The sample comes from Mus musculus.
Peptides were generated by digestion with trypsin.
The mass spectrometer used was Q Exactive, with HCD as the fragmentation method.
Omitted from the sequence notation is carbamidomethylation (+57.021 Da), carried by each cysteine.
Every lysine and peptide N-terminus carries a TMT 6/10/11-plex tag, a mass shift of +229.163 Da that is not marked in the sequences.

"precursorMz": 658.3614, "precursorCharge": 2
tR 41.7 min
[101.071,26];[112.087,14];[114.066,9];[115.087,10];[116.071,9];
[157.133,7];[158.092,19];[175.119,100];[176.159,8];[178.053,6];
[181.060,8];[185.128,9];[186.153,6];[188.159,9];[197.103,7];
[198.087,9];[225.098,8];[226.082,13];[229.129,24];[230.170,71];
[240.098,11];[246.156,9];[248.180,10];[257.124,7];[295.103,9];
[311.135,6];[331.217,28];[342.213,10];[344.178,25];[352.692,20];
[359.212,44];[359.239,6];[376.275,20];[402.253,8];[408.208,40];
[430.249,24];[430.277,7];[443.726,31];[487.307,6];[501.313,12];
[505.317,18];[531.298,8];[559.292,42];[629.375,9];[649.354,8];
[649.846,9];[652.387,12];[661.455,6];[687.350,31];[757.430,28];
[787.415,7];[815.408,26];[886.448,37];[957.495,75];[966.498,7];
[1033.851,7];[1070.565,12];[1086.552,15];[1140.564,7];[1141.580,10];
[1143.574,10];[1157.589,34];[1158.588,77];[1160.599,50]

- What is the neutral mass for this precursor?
  Applying (m/z − 1.00728) × 2 yields 1314.708 Da.

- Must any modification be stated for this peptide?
  The answer is no.

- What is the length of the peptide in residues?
  Residue count: 10.

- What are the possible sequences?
  EAEQQAALAR - 99%

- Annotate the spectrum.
  175.119 y1 +R; 246.156 y2 +A; 359.239 y3 +L; 430.277 y4 +A; 501.313 y5 +A; 629.375 y6 +Q; 757.430 y7 +Q; 359.212 b1 +E; 430.249 b2 +A; 559.292 b3 +E; 687.350 b4 +Q; 815.408 b5 +Q; 886.448 b6 +A; 1070.565 b8 +AL; 158.092 y1-NH3; 229.129 y2-NH3; 342.213 y3-NH3; 331.217 a1; 402.253 a2; 531.298 a3; 787.415 a5; 649.354 precursor-H2O^2; 649.846 precursor-NH3^2; 157.133 AL-CO internal; 185.128 AL internal; 257.124 QQ internal; 101.071 immonium Q; 112.087 immonium R-NH3; 230.170 tag ion

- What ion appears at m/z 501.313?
  The ion at m/z 501.313 is y5, corresponding to the last 5 residues (AALAR), charge 1+.

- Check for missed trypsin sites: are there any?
  Missed sites: 0.